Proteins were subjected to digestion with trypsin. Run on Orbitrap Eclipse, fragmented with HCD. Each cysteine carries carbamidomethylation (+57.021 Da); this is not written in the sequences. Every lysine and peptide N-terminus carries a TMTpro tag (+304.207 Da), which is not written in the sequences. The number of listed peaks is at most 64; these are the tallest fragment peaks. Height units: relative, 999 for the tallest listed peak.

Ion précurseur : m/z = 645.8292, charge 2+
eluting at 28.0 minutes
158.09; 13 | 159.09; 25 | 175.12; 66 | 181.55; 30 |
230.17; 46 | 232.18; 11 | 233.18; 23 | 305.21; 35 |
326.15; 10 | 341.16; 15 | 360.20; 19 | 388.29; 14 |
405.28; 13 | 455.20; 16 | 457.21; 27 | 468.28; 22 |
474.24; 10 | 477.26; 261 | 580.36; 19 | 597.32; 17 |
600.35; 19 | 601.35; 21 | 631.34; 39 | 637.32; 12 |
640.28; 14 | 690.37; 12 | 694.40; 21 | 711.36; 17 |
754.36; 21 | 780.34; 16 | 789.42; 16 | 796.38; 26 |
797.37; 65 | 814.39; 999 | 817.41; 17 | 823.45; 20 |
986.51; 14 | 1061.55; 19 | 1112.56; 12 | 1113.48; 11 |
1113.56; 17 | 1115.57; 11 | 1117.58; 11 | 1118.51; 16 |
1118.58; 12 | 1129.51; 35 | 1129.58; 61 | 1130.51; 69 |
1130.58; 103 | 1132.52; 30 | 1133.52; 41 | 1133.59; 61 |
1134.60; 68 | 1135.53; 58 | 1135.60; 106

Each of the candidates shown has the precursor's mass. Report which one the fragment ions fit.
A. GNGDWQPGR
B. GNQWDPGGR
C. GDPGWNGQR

Candidate C, GDPGWNGQR.

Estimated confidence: 99%
Ions assigned: y7 814.39, b2 477.26, y1 175.12, y7-NH3 797.37, b4 631.34, tag ion 305.21, y4-NH3 457.21, imm W 159.09, y3 360.20, b5 817.41, internal PGWN 455.20, a5 789.42, internal PGW 341.16, internal PGWNGQ 640.28, y1-NH3 158.09, parent-NH3²⁺ 637.32, y4 474.24